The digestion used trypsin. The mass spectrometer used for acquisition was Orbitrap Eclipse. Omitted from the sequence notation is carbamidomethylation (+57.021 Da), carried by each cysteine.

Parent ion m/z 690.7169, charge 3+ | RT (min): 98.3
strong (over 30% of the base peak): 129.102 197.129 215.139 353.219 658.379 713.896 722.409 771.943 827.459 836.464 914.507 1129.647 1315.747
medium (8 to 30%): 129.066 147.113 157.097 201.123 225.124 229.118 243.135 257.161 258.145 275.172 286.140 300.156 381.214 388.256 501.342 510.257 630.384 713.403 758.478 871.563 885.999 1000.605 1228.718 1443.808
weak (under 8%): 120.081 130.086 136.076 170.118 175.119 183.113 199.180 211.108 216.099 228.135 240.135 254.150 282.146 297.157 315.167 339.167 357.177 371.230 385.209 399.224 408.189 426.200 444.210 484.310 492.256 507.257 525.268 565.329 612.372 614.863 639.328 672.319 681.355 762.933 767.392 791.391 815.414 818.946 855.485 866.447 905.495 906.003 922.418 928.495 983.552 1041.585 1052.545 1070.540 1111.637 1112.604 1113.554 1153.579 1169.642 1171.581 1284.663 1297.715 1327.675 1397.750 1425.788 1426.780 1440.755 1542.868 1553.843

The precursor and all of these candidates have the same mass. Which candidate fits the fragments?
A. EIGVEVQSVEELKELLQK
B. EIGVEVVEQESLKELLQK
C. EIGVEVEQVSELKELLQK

Candidate A: EIGVEVQSVEELKELLQK.

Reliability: 99%
Fragment assignments:
y1+ 147.113
y2+ 275.172
y3+ 388.256
y4+ 501.342
y5+ 630.384
y6+ 758.478
y7+ 871.563
y8+ 1000.605
y9+ 1129.647
y9++ 565.329
y10+ 1228.718
y10++ 614.863
y11+ 1315.747
y11++ 658.379
y12+ 1443.808
y12++ 722.409
y13+ 1542.868
y13++ 771.943
y14++ 836.464
y15++ 885.999
y16++ 914.507
b2+ 243.135
b3+ 300.156
b4+ 399.224
b10+ 1070.540
b13+ 1440.755
y1-H2O+ 129.102
y1-NH3+ 130.086
y2-H2O+ 257.161
y2-NH3+ 258.145
y3-NH3+ 371.230
y4-NH3+ 484.310
y5-H2O+ 612.372
y9-H2O+ 1111.637
y12-H2O+ 1425.788
y12-NH3+ 1426.780
y12-H2O++ 713.403
y12-NH3++ 713.896
y13-H2O++ 762.933
y14-H2O++ 827.459
y16-H2O++ 905.495
y16-NH3++ 906.003
b2-H2O+ 225.124
b3-H2O+ 282.146
b4-H2O+ 381.214
b5-H2O+ 510.257
a2+ 215.139
int(GV) 157.097
int(VE-CO) 201.123
int(VE-H2O) 211.108
int(QS) 216.099
int(VQ) 228.135
int(VE) 229.118
int(GVE) 286.140
int(VQS-H2O) 297.157
int(VQS) 315.167
int(EVQ-H2O) 339.167
int(EVQ) 357.177
int(GVEV) 385.209
int(EVQS) 444.210